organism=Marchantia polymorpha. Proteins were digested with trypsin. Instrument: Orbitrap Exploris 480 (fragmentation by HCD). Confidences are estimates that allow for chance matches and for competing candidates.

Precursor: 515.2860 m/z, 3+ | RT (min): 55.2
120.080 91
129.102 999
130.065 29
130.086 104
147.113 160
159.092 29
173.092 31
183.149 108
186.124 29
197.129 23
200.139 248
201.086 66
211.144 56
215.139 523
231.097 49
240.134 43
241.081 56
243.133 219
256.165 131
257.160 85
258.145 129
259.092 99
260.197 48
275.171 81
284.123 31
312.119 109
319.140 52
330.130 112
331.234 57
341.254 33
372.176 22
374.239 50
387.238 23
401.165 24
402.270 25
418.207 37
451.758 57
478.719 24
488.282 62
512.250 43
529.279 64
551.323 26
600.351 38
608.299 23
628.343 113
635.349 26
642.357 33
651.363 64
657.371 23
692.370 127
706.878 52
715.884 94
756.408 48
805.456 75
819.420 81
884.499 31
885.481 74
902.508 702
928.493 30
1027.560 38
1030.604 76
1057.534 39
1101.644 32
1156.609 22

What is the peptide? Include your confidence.
IEEAAKPLGFNVQK - 99%

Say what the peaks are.
y1	147.113
y2	275.171
y3	374.239
y4	488.282
y5	635.349
y6	692.370
y7	805.456
y8	902.508
y8(2+)	451.758
y9	1030.604
y10	1101.644
y10(2+)	551.323
y12(2+)	651.363
y13(2+)	715.884
b2	243.133
b3	372.176
y1-H2O	129.102
y1-NH3	130.086
y2-H2O	257.160
y2-NH3	258.145
y8-NH3	885.481
y13-H2O(2+)	706.878
a2	215.139
internal EA-CO	173.092
internal PL-CO	183.149
internal AK	200.139
internal EA	201.086
internal PL	211.144
internal EE-CO	231.097
internal EE-H2O	241.081
internal EE	259.092
internal EEA-H2O	312.119
internal GFN	319.140
internal EEA	330.130
internal EEAA	401.165
internal GFNV	418.207
internal PLGFN	529.279
internal PLGFNV	628.343
imm(F)	120.080

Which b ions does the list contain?
b2 and b3.

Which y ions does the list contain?
y1, y2, y3, y4, y5, y6, y7, y8, y9, y10, y12 and y13.